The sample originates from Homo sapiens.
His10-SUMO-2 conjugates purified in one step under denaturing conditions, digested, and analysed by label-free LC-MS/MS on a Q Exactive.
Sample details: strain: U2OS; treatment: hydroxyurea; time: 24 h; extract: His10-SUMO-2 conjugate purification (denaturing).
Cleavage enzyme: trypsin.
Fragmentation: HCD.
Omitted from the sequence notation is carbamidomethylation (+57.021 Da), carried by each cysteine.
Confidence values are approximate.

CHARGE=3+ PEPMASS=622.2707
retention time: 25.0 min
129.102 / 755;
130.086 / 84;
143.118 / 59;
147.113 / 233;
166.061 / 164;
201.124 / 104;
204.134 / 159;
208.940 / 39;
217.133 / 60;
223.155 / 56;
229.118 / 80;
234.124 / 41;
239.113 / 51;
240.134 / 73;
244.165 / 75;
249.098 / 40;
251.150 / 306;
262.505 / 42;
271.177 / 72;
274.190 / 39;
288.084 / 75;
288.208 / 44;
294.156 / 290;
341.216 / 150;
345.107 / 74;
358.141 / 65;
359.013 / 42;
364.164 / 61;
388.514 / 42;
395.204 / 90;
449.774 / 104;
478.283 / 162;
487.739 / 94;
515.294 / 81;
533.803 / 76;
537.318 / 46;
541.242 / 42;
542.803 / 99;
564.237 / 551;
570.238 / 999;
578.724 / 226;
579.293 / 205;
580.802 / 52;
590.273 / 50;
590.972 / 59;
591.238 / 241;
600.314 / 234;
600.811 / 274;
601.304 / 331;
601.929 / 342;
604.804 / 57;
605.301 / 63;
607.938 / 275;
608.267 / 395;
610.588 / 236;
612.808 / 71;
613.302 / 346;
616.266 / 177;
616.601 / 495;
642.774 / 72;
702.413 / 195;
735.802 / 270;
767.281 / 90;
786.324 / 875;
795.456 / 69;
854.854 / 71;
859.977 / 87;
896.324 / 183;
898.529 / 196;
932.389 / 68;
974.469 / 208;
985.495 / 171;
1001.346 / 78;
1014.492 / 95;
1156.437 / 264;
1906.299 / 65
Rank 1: IHTGERPYECEECGK, probability 0.75
Neutral mass: 1863.790 Da
Ions assigned: [(129.102, "y(1)-H2O"), (130.086, "y(1)-NH3"), (147.113, "y(1)"), (204.134, "y(2)"), (223.155, "a(2)"), (251.150, "b(2)"), (364.164, "y(3)"), (616.266, "parent-H2O+++"), (616.601, "parent-NH3+++")]